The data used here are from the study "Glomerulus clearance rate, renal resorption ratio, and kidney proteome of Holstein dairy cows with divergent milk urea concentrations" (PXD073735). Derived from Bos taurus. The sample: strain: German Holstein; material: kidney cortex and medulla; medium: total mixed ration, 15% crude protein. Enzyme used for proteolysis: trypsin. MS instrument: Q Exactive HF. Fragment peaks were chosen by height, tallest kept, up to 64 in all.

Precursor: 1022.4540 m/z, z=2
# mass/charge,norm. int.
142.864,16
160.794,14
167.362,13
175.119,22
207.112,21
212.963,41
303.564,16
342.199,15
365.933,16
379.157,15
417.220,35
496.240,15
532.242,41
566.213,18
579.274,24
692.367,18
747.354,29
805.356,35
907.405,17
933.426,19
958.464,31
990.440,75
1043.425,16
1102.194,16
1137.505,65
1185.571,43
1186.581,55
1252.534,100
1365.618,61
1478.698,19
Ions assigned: 175.119 [y1] | 417.220 [y3] | 532.242 [y4] | 805.356 [y6] | 933.426 [y7] | 990.440 [y8] | 1137.505 [y9] | 1252.534 [y10] | 1365.618 [y11] | 1478.698 [y12] | 566.213 [b5] | 907.405 [b8] | 207.112 [a2] | 342.199 [internal-DLL]
Best match: FSDTDLLDFGQC[Propionamide]VDQNR (prob. 99%)
Mods: propionamide on C12; Formula: C86H130N24O32S; Explained intensity: 59%; Bond coverage: 10 of 16; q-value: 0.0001; Neutral mass: 2042.893 Da